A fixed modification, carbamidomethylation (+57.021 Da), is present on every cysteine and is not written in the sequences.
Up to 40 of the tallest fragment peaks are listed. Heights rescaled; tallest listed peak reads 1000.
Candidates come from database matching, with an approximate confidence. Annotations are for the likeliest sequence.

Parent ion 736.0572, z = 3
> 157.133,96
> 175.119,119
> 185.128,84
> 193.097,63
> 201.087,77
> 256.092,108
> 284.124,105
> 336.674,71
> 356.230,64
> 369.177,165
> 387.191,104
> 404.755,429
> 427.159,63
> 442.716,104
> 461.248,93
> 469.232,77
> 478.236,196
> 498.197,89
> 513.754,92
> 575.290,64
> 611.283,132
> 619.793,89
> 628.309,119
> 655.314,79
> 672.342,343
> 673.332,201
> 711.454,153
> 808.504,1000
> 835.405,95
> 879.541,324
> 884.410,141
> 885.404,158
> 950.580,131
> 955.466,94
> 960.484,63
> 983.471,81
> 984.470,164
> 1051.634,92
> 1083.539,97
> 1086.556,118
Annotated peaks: {"175.119": "y1", "711.454": "y6", "356.230": "y6 2+", "808.504": "y7", "404.755": "y7 2+", "879.541": "y8", "950.580": "y9", "1051.634": "y10", "628.309": "b5", "955.466": "b8", "427.159": "b3-NH3", "498.197": "b4-NH3", "611.283": "b5-NH3", "157.133": "internal AI-CO", "185.128": "internal AI", "201.087": "internal EA"}
Interpretation: QWEAIQQAAETAAPPVLLNR - 90%
Intensity explained: 52%

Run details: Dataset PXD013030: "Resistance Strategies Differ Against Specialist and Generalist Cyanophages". Experimental condition: organism: Synechococcus; treatment: cyanophage infection. Proteolysis: trypsin. Data were collected with HCD fragmentation on Q Exactive.